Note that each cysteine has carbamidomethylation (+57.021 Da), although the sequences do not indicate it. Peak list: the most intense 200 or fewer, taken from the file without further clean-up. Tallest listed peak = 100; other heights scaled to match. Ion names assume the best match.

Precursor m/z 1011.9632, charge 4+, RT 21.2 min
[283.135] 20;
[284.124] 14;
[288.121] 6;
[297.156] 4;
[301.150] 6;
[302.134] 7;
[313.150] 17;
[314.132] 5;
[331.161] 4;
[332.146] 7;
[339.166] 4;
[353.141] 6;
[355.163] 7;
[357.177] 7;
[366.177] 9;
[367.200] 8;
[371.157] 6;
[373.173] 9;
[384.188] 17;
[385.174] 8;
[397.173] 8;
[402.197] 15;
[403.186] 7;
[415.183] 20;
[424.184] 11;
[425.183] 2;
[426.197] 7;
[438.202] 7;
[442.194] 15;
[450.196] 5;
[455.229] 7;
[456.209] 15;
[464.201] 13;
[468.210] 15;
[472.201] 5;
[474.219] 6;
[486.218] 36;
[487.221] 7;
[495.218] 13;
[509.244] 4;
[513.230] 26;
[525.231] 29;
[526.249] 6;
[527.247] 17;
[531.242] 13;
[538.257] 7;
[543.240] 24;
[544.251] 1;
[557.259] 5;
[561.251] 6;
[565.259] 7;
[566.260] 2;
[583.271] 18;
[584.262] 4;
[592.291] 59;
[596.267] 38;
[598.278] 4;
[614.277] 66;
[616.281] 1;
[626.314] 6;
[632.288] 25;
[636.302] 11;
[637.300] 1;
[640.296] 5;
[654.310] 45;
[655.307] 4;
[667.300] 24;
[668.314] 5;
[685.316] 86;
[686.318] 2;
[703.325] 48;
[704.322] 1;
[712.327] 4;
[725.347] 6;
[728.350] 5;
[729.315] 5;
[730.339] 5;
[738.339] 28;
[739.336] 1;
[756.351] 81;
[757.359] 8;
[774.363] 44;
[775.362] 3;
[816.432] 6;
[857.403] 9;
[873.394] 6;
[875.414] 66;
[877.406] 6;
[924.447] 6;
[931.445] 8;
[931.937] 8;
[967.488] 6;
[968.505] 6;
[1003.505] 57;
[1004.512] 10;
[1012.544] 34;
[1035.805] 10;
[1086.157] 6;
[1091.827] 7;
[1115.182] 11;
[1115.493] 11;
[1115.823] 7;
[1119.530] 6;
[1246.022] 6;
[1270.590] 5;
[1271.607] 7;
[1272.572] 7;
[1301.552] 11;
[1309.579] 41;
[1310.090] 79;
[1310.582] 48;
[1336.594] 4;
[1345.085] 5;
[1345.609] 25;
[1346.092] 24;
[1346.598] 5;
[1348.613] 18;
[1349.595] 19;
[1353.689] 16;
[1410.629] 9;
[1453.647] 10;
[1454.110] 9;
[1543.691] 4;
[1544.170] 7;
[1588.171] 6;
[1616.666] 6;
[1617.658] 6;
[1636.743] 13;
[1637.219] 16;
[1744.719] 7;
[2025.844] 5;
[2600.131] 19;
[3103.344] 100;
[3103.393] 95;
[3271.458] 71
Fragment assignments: 464.201: y4, 592.291: y5, 875.414: y8, 438.202: y8²⁺, 1003.505: y9, 1348.613: y12, 931.445: y17²⁺, 1309.579: y24²⁺, 873.394: y24³⁺, 1345.085: y25²⁺, 3103.393: y29, 3271.458: y31, 1272.572: y37³⁺, 301.150: b4, 402.197: b5, 531.242: b6, 632.288: b7, 703.325: b8, 774.363: b9, 857.403: y8-H2O, 2600.131: y24-H2O, 1336.594: y25-NH3²⁺, 1543.691: y29-NH3²⁺, 283.135: b4-H2O, 384.188: b5-H2O, 513.230: b6-H2O, 614.277: b7-H2O, 685.316: b8-H2O, 756.351: b9-H2O, 924.447: b11-H2O, 284.124: int(PAD), 288.121: int(SEA), 302.134: int(ATE), 313.150: int(SDK-H2O), 314.132: int(TET-H2O), 331.161: int(SDK), 332.146: int(TET), 355.163: int(EDK-H2O), 357.177: int(APTS), 373.173: int(EDK), 385.174: int(SEAP), 415.183: int(PTSE), 426.197: int(PAEQ), 474.219: int(TEDK), 486.218: int(PTSEA), 583.271: int(PAPTSE), 487.221: int(PTSEA)+i, 686.318: b8-H2O+i, 704.322: b8+i, 757.359: b9-H2O+i, 775.362: b9+i, 1004.512: y9+i, 1310.090: y24²⁺+i, 1310.582: y24²⁺+2i
Sequence: AASATETAAPAPTSEAPAEQESDKAAQDTEDKPADKSDDK (90%)
Modifications: none
Molecular formula: C164H262N46O73
Calculated mass: 4043.8203 Da
Intensity explained: 59%
Backbone bonds with an ion: 16 of 39
Protein's organism: Sordaria macrospora
Measured neutral mass: 4043.824 Da
Residues the ladder does not order: A1-S3, P10-A11, P12-E15, P17-D23, K24-D28, T29-D31, P33-D35, S37-K40

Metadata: The sample comes from Sordaria macrospora. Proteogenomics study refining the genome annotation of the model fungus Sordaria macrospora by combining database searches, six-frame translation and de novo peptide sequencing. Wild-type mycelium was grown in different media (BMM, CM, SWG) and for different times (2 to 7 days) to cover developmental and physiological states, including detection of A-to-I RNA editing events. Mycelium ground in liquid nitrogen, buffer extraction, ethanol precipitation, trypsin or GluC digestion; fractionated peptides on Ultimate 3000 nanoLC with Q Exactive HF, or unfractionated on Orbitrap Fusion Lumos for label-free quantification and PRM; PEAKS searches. Proteins were proteolysed with trypsin.